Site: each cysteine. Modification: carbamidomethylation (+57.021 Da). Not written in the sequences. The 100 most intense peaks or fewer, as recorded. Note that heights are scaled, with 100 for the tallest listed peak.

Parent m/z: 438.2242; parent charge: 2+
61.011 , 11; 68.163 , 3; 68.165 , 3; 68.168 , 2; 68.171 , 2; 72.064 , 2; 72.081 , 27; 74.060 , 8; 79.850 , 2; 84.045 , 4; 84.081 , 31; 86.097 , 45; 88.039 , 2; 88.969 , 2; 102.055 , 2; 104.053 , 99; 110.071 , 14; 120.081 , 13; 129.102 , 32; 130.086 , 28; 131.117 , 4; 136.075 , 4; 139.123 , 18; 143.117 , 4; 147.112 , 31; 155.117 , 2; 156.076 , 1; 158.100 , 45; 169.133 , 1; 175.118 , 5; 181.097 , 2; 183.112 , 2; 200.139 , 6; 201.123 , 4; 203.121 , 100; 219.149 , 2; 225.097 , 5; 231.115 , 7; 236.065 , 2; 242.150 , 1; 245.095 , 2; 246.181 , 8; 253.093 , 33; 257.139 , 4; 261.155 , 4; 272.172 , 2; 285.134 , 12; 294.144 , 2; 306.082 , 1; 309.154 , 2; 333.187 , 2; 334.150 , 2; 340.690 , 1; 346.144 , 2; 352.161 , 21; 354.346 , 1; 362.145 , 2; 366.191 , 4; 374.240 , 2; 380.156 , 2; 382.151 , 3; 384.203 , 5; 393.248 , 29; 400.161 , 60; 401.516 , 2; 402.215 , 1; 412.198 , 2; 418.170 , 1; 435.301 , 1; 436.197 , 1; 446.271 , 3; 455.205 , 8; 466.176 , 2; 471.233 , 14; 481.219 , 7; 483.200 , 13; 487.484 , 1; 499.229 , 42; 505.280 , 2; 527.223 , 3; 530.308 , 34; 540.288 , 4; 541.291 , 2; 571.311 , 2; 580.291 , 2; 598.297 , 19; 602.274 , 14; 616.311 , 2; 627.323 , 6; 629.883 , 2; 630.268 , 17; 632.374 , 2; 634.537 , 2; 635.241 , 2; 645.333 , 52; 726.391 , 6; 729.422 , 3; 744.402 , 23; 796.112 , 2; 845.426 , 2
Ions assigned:
147.112  y1 +K
246.181  y2 +V
393.248  y3 +F
530.308  y4 +H
645.333  y5 +D
744.402  y6 +V
231.115  b2 +MV
346.144  b3 +D
483.200  b4 +H
630.268  b5 +F
129.102  y1-H2O
130.086  y1-NH3
627.323  y5-H2O
726.391  y6-H2O
203.121  a2
455.205  a4
602.274  a5
225.097  int(DH-CO)
253.093  int(DH)
257.139  int(HF-CO)
285.134  int(HF)
352.161  int(VDH)
384.203  int(HFV)
400.161  int(DHF)
499.229  int(VDHF)
72.081  immonium V
84.081  immonium K-NH3
88.039  immonium D
104.053  immonium M
110.071  immonium H
120.081  immonium F
First choice: MVDHFVK, secure
Mass error: -3.7 ppm | Explained intensity: 72% | Cleavages seen: 6 of 6 | Precursor neutral mass: 874.434 Da
Probable second peptide in the scan: M[+15.9949]PSVIGTR [z=2] - y1 175.118, b2 245.095, y3 333.187, y4 446.271, y6 632.374, y7 729.422

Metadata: Material from Schistosoma mansoni was analysed. Recorded for this sample: material: esophageal fragment of adult worm; time: adult, 45 days after mouse infection. Digestion enzyme: trypsin. The peptides were measured on Q Exactive HF.